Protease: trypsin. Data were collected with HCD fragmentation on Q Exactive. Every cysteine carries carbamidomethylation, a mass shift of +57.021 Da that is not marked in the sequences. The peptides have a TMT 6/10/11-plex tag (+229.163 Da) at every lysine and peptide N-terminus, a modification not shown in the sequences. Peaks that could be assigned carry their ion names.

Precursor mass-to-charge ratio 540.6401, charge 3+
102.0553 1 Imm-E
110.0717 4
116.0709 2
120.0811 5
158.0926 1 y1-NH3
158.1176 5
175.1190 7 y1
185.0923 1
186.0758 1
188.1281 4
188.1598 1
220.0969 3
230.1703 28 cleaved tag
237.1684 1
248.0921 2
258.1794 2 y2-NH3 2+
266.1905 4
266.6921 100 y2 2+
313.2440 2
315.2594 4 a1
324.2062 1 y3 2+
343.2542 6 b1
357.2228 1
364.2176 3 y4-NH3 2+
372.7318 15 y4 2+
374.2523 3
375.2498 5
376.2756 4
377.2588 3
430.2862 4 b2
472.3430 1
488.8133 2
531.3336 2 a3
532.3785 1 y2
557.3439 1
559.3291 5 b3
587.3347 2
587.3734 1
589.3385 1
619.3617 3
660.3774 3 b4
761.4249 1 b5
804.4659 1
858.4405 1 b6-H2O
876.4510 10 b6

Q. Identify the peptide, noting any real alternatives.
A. LSETTDPDKR
Certainty: 0.99
Other possibilities: n/a